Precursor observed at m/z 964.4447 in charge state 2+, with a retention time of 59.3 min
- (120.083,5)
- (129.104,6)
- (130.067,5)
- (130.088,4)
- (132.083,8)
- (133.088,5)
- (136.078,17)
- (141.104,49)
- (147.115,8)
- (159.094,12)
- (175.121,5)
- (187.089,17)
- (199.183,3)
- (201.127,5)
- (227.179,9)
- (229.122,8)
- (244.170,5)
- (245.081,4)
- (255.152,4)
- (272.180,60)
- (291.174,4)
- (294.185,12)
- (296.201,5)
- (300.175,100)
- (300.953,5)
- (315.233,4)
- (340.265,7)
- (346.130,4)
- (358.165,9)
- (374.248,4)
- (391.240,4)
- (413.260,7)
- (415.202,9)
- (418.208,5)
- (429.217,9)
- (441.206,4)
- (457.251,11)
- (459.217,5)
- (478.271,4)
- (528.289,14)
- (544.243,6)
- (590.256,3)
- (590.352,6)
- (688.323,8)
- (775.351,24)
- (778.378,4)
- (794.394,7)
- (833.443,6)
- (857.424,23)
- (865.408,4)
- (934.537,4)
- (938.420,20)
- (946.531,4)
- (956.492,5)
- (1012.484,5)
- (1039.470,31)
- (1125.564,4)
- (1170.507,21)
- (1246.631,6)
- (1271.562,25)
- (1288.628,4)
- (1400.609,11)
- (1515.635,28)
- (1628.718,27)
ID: LWLDETMTYSC(cam)AYFK, secure
Mods: carbamidomethylation on C11 | Intensity explained: 66% | Bonds covered: 13 of 14 | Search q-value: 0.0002 | Protein: Class I SAM-dependent methyltransferase (CKN69_03590, A0A2R7ZTL5) | Protein positions: 125-139 | Precursor neutral mass: 1926.875 Da
Explained peaks:
- 300.175: b2
- 272.180: a2
- 1039.470: y8
- 1515.635: y12
- 1628.718: y13
- 1271.562: y10
- 775.351: y6
- 1170.507: y9
- 938.420: y7
- 136.078: immonium Y
- 528.289: b4
- 294.185: y2
- 159.094: immonium W
- 1400.609: b11
- 457.251: y3
- 358.165: int. LDE
- 415.202: int. WLD
- 147.115: y1
- 688.323: y5
- 229.122: int. LD
- 413.260: b3
- 129.104: y1-18
- 120.083: immonium F
- 459.217: int. LDET
- 201.127: int. LD-28
- 130.088: y1-17
- 245.081: int. DE
- 346.130: int. DET

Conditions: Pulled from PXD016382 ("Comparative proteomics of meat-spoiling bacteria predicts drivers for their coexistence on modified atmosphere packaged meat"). Recorded for this sample: material: bacterial cells; medium: meat simulation medium; time: exponential growth phase. For digestion, trypsin was used. MS/MS on Q Exactive HF-X, fragmentation by HCD.